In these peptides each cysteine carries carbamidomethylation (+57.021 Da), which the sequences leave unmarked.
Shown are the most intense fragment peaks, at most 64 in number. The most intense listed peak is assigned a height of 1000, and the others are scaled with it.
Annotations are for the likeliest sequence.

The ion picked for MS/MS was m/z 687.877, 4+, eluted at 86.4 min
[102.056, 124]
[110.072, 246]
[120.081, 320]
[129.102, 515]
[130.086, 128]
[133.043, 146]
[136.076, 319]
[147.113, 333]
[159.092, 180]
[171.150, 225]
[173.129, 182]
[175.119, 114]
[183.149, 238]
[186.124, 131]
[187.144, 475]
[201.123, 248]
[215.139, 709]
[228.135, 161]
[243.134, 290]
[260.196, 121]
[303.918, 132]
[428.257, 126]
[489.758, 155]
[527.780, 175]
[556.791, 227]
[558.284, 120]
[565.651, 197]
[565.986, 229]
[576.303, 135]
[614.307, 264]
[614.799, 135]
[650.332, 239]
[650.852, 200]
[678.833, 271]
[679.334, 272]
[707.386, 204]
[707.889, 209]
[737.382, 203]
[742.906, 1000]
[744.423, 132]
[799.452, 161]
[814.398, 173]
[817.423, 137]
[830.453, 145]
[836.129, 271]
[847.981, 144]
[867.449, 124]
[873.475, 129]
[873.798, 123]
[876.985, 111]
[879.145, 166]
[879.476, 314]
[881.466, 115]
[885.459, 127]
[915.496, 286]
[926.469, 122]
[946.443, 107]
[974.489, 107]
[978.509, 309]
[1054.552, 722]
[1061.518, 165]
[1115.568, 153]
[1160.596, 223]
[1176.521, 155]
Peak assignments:
- 147.11: y1 +K
- 260.20: y2 +L
- 881.47: y7
- 978.51: y8 +P
- 489.76: y8 2+
- 1115.57: y9 +H
- 558.28: y9 2+
- 650.85: y11 2+ +GK
- 707.39: y12 2+ +L
- 742.91: y13 2+ +A
- 799.45: y14 2+ +I
- 847.98: y15 2+ +P
- 565.65: y15 3+
- 836.13: y22 3+
- 879.15: y23 3+ +E
- 243.13: b2 +IE
- 1054.55: b9
- 527.78: b9 2+
- 576.30: b10 2+ +P
- 129.10: y1-H2O
- 130.09: y1-NH3
- 744.42: b14-H2O 2+
- 876.99: b16-H2O 2+
- 215.14: a2
- 186.12: internal-GK
- 102.06: E immonium
- 110.07: H immonium
- 120.08: F immonium
- 133.04: C(cam) immonium
- 565.99: y15 3+ isotope
- 707.89: y12 2+ isotope
- 879.48: y23 3+ isotope
Possible identities: {"IEEIRLEGNPIALGKHPNSFICLK": "99%"}
Chemical formula: C123H202N34O35S; Matched intensity: 57%; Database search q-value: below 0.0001; Protein match: Mimecan (Ogn, Q62000); Location: 267-290; Neutral mass: 2747.479 Da; Residues the ladder does not order: E3-N9, G14-K15, N18-C22

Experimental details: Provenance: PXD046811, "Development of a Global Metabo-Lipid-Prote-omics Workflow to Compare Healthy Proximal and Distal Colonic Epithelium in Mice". Material from Mus musculus was analysed. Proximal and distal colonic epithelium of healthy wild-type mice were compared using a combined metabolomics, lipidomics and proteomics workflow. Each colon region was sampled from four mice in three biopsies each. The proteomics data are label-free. The sample: genotype: wild type; health: healthy. enzyme=trypsin. Note that the data were acquired on Q Exactive HF-X with HCD fragmentation.